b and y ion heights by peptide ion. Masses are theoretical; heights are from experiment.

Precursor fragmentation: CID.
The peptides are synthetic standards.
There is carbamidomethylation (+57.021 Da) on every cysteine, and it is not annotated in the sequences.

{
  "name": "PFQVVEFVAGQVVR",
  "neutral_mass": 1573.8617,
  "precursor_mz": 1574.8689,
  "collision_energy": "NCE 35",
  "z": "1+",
  "mz_array": [472.255, 558.336, 571.324, 629.373, 700.366, 728.441, 847.435, 875.510, 946.503, 1004.552, 1017.540, 1074.562, 1103.621, 1202.620, 1202.689, 1301.689, 1330.748, 1400.757, 1477.816],
  "intensity_array": [13, 8, 13, 4, 24, 6, 31, 100, 22, 6, 16, 7, 12, 15, 15, 5, 5, 2, 4],
  "annotation": ["b4+", "y5+", "b5+", "y6+", "b6+", "y7+", "b7+", "y8+", "b8+", "y9+", "b9+", "b10+", "y10+", "b11+", "y11+", "b12+", "y12+", "b13+", "y13+"]
}

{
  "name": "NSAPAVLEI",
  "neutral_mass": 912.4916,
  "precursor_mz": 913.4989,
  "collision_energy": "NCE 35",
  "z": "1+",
  "mz_array": [261.145, 273.119, 370.172, 374.229, 441.209, 473.297, 540.278, 544.334, 641.387, 653.362, 712.424, 782.404, 799.456],
  "intensity_array": [1, 1, 1, 1, 2, 1, 21, 1, 100, 28, 17, 34, 1],
  "annotation": ["y2+", "b3+", "b4+", "y3+", "b5+", "y4+", "b6+", "y5+", "y6+", "b7+", "y7+", "b8+", "y8+"]
}

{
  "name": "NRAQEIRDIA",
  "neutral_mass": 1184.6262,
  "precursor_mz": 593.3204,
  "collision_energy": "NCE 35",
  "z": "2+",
  "mz_array": [203.139, 271.151, 294.179, 300.148, 318.166, 342.188, 356.690, 434.741, 458.248, 470.247, 474.267, 492.254, 536.299, 548.797, 587.351, 599.290, 712.374, 716.394, 844.452, 868.475, 915.489, 983.502, 1071.591, 1096.586],
  "intensity_array": [1, 4, 1, 1, 1, 3, 1, 16, 2, 9, 6, 100, 5, 32, 34, 17, 7, 4, 5, 1, 14, 1, 1, 1],
  "annotation": ["y2+", "b2+", "y5++", "b5++", "y3+", "b3+", "b6++", "b7++", "y8++", "b4+", "y4+", "b8++", "y9++", "b9++", "y5+", "b5+", "b6+", "y6+", "y7+", "b7+", "y8+", "b8+", "y9+", "b9+"]
}

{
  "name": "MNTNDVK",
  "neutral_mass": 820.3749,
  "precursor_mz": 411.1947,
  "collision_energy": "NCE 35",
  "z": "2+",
  "mz_array": [147.113, 238.129, 246.091, 246.181, 288.653, 345.674, 347.138, 361.208, 461.181, 475.251, 576.208, 576.299, 675.277, 690.342],
  "intensity_array": [6, 1, 71, 71, 1, 1, 5, 2, 1, 5, 100, 100, 4, 44],
  "annotation": ["y1+", "y4++", "b2+", "y2+", "y5++", "y6++", "b3+", "y3+", "b4+", "y4+", "b5+", "y5+", "b6+", "y6+"]
}

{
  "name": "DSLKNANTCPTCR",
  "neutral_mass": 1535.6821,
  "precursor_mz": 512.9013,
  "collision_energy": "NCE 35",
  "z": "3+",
  "mz_array": [168.078, 175.119, 203.066, 218.602, 222.626, 267.129, 315.166, 316.150, 335.150, 347.144, 372.188, 397.668, 422.712, 436.197, 444.245, 454.689, 490.208, 502.727, 533.250, 547.229, 551.253, 558.288, 601.777, 611.277, 629.325, 667.819, 681.792, 693.281, 711.335, 743.368, 794.328, 844.416, 908.371, 1004.447],
  "intensity_array": [1, 4, 3, 1, 1, 17, 1, 2, 3, 7, 3, 10, 25, 6, 2, 3, 4, 67, 100, 2, 1, 1, 1, 7, 3, 11, 2, 10, 1, 10, 2, 4, 1, 3],
  "annotation": ["y2++", "y1+", "b2+", "y3++", "b4++", "y4++", "b6++", "b3+", "y2+", "y5++", "b7++", "y6++", "b8++", "y3+", "b4+", "y7++", "y8++", "b9++", "y4+", "y9++", "b10++", "b5+", "b11++", "y10++", "b6+", "y11++", "b12++", "y5+", "y12++", "b7+", "y6+", "b8+", "y7+", "b9+"]
}

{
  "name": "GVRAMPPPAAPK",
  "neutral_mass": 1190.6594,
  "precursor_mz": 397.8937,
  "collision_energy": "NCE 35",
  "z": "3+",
  "mz_array": [147.113, 157.097, 157.103, 158.105, 193.624, 242.150, 244.166, 258.142, 290.676, 306.668, 313.198, 315.203, 339.203, 355.194, 384.235, 386.240, 403.721, 439.239, 440.241, 474.758, 483.293, 515.276, 518.292, 580.345, 612.329, 677.398, 709.381, 948.508],
  "intensity_array": [1, 1, 1, 1, 1, 1, 12, 18, 5, 71, 2, 1, 79, 100, 2, 7, 1, 1, 1, 1, 56, 45, 2, 32, 3, 15, 1, 1],
  "annotation": ["y1+", "b2+", "b3++", "y3++", "y4++", "y5++", "y2+", "b5++", "y6++", "b6++", "b3+", "y3+", "y7++", "b7++", "b4+", "y4+", "b8++", "b9++", "y9++", "b10++", "y5+", "b5+", "y10++", "y6+", "b6+", "y7+", "b7+", "b10+"]
}